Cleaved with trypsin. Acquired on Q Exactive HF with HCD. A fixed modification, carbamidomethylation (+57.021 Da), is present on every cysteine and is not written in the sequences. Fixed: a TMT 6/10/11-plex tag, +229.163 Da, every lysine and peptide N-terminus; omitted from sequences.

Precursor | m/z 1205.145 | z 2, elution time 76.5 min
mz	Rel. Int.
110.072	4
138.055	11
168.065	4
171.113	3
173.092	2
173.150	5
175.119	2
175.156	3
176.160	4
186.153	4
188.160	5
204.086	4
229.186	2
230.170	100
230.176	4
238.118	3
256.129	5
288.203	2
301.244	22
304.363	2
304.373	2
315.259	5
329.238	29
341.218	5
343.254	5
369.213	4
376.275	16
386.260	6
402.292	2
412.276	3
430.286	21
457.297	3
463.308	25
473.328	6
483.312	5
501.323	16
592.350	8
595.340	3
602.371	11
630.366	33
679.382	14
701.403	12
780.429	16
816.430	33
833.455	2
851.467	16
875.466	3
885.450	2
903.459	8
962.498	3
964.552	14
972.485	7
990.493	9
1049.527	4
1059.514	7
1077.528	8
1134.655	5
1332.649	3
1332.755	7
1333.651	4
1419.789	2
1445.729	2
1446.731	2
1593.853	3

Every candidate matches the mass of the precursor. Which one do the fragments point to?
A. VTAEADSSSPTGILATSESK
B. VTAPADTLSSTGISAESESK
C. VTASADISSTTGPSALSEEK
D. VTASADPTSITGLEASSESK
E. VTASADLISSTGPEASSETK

(A)

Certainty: almost certain, 99%
Ions assigned:
- intact tag, 230.170
- b6, 816.430
- b4, 630.366
- b1, 329.238
- y2, 463.308
- a1, 301.244
- b2, 430.286
- y5, 780.429
- b3, 501.323
- y6, 851.467
- y1, 376.275
- y4, 679.382
- y7, 964.552
- b5, 701.403
- a4, 602.371
- b8, 990.493
- b7, 903.459
- b9, 1077.528
- y3, 592.350
- b9-H2O, 1059.514
- y11, 1332.755
- b8-H2O, 972.485
- a3, 473.328
- y9, 1134.655
- int PTG, 256.129
- b3-H2O, 483.312
- int PTGI, 369.213
- b12 iso1, 1333.651
- a9, 1049.527
- y14, 1593.853
- int PTG-H2O, 238.118
- a8, 962.498
- a7, 875.466
- b12, 1332.649
- int GI, 171.113
- b2-H2O, 412.276
- b7-H2O, 885.450
- a2, 402.292
- y12, 1419.789
- b13 iso1, 1446.731
- y6-H2O, 833.455
- int TA, 173.092
- b13, 1445.729